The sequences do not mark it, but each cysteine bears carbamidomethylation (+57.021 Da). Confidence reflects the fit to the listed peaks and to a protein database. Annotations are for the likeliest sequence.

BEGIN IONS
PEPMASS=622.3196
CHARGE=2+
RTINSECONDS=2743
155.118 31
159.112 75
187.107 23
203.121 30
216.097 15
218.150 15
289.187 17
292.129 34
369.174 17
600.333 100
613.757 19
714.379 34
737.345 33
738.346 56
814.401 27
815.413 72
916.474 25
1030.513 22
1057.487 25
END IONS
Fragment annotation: y2 218.150, y3 289.187, y6 600.333, y7 714.379, y8 815.413, y9 916.474, y10 1030.513, internal NT 216.097
Top hit: GGVNTTNPVDAAK, secure, 99%
Modifications: none
Mass error: +3.4 ppm
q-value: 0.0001
Source protein: Glycine betaine transmethylase (gbt, Q9HZC6)
Residues: 190-202
Precursor neutral mass: 1242.625 Da
Residues the ladder does not order: G1-V3, P8-D10, A12-K13

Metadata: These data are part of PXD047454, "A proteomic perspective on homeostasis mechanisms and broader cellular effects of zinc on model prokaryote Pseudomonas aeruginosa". Species: Pseudomonas aeruginosa PAO1. Proteomic study of how zinc availability affects Pseudomonas aeruginosa, comparing cultures grown in M9 minimal medium with or without 14.2 µM added Zn2+. Strain MPAO1 and a cntM knockout unable to make the zinc-complexing metabolite pseudopaline were used, with biological triplicates analysed by both DDA and DIA. The sample: material: cells; medium: M9 minimal medium; time: 16 h (mid-log phase). For digestion, trypsin was used. Spectra from Q Exactive.